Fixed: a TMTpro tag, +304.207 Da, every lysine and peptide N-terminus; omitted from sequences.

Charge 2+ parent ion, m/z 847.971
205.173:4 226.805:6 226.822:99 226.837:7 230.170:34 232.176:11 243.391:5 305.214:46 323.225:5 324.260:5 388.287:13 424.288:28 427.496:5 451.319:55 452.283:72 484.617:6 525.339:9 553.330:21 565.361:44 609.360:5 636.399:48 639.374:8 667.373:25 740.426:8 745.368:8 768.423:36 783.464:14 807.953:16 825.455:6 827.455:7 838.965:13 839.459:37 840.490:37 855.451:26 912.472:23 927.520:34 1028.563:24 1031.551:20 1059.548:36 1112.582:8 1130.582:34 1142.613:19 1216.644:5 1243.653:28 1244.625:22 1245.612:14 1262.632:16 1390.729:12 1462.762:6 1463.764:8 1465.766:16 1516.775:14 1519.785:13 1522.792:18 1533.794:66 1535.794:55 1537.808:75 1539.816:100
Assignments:
  451.32 y1 +K
  565.36 y2 +N
  636.40 y3 +A
  783.46 y4 +F
  840.49 y5 +G
  927.52 y6 +S
  1028.56 y7 +T
  1142.61 y8 +N
  1243.65 y9 +T
  452.28 b1 +F
  553.33 b2 +T
  667.37 b3 +N
  768.42 b4 +T
  855.45 b5 +S
  912.47 b6 +G
  1059.55 b7 +F
  1130.58 b8 +A
  1244.63 b9 +N
  424.29 a1
  525.34 a2
  639.37 a3
  740.43 a4
  827.46 a5
  1031.55 a7
  838.97 prec-H2O 2+
  839.46 prec-NH3 2+
  305.21 whole tag
Possible peptides:
#1 FTNTSGFANK - 99%
Formula: C64[13C]14H121N15[15N]4O22; Monoisotopic mass: 1693.9285 Da; Explained intensity: 54%; Backbone bonds with an ion: 9 of 9; Precursor neutral mass: 1693.927 Da; Residues the ladder does not order: none

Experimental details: Proteolytic enzyme: trypsin. For these measurements the instrument was Orbitrap Fusion Lumos.